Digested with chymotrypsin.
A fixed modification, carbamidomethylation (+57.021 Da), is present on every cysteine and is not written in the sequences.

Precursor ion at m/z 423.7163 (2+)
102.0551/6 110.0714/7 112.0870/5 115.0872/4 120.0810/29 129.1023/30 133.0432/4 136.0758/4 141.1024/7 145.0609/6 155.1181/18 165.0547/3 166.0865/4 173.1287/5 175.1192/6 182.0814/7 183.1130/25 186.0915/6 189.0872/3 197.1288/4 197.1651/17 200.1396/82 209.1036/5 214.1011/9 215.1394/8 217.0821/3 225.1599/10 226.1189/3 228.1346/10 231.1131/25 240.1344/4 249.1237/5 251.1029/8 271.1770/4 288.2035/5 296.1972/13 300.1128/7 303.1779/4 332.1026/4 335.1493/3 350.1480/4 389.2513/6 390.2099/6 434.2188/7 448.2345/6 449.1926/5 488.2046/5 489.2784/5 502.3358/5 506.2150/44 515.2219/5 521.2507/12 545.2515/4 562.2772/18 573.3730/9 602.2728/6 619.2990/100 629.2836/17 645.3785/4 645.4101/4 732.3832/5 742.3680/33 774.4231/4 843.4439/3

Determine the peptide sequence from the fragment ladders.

The precursor ion (m/z 423.7163, charge 2+) has a neutral mass of 845.418 Da.

The y series goes from the C-terminus, and its starting value is water plus a proton (19.018):
y2 288.2035: +269.1857 = possibly L/I + R (order not shown)
y3 448.2345: +160.0310 = C(+57.02)
y4 562.2772: +114.0427 = N
y5 619.2990: +57.0218 = G
y6 732.3832: +113.0842 = L/I
Taking the last y ion from MH+ leaves 114.04 = N

Partial sequence: NLGNC[gap 269.1857]. Read L as L or I.

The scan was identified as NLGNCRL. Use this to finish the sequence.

RL weighs 269.185, for the gap of 269.1857.
The whole peptide comes to 845.418 Da, against 845.418 measured.

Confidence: 0.99
Annotation:
  619.30 y_5
  200.14 a_2
  562.28 y_4
  228.13 b_2
  602.27 y_5-NH3
  448.23 y_3
  732.38 y_6
  288.20 y_2
  488.20 internal-GNCR
  112.09 immonium R-NH3
  271.18 y_2-NH3
  332.10 internal-GNC
  545.25 y_4-NH3
  133.04 immonium C(cam)